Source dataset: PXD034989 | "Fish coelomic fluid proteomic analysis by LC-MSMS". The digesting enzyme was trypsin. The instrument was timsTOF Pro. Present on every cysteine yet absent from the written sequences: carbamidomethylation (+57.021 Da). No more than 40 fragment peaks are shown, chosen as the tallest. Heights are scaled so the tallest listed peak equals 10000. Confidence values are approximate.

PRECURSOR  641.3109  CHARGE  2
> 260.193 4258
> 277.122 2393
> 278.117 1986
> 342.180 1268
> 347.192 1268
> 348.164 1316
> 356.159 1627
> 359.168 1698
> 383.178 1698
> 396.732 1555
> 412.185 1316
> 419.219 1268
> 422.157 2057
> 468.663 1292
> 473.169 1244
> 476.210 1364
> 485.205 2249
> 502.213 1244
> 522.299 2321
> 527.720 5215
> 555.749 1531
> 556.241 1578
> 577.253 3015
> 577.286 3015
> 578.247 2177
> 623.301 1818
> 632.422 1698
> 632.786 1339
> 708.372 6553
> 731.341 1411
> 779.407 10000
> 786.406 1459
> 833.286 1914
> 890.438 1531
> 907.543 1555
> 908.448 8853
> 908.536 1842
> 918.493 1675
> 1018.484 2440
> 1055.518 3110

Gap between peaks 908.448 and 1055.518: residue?
The spacing of 147.070 matches phenylalanine (F), whose residue mass is 147.068.

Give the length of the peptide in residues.
The peptide is 10 residues long.

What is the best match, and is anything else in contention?
EPFEAWFDLK - 0.99

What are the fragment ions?
y2: 260.193
y5: 708.372
y6: 779.407
y7: 908.448
y8: 1055.518
y7-H2O: 890.438
b3-H2O: 356.159
b4-H2O: 485.205
b5-H2O: 556.241